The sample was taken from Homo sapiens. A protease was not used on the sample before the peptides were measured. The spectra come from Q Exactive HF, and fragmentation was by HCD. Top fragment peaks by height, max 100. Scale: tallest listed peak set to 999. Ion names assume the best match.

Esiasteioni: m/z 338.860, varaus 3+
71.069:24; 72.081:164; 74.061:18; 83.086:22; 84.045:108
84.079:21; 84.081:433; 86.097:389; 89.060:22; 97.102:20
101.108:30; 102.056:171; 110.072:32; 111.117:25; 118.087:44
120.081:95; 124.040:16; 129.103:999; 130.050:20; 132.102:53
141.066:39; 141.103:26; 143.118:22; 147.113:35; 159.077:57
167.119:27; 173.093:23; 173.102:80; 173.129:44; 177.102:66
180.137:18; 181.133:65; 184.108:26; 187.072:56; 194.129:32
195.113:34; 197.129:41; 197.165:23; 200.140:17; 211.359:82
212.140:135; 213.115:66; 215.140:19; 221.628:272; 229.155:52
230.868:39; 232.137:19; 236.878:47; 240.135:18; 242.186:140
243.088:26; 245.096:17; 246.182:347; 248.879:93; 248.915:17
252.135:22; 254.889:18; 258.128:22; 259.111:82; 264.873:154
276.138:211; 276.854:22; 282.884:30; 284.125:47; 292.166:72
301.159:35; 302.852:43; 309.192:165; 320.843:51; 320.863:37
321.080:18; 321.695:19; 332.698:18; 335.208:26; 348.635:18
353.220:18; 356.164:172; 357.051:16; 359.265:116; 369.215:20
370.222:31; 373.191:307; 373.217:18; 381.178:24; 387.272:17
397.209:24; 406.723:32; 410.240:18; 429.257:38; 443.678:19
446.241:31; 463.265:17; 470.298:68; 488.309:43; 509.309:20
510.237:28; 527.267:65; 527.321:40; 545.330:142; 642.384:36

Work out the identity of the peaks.
y1+ +V = 118.087 | y2+ +K = 246.182 | y3+ +I = 359.265 | y3++ = 180.137 | y4+ +E = 488.309 | y5+ +G = 545.330 | y6+ +P = 642.384 | y6++ = 321.695 | y7++ +P = 370.222 | b2+ +KM[Oxidation] = 276.138 | b3+ +P = 373.191 | b5+ +PG = 527.267 | y2-NH3+ = 229.155 | y4-H2O+ = 470.298 | y5-H2O+ = 527.321 | b2-CH4SO+ = 212.140 | b2-H2O+ = 258.128 | b2-NH3+ = 259.111 | b3-CH4SO+ = 309.192 | b3-NH3+ = 356.164 | b5-CH4SO+ = 463.265 | b5-NH3+ = 510.237 | a1+ = 101.108 | internal PPG = 252.135 | internal PGE = 284.125 | internal PPGE = 381.178 | internal PGEI = 397.209 | imm. V = 72.081 | imm. E-H2O = 84.045 | imm. K-NH3 = 84.081 | imm. L/I = 86.097 | imm. E = 102.056

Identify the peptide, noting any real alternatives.
KM[Oxidation]PPGEIKV - 99%

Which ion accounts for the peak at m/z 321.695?
The signal at m/z 321.695 corresponds to y6++, namely the last 6 residues (PGEIKV), charge 2+.

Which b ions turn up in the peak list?
b2, b3 and b5.

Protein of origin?
NADH dehydrogenase [ubiquinone] iron-sulfur protein 2, mitochondrial (NDUFS2, O75306), residues 350 to 358.

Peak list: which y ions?
y1, y2, y3, y4, y5, y6 and y7.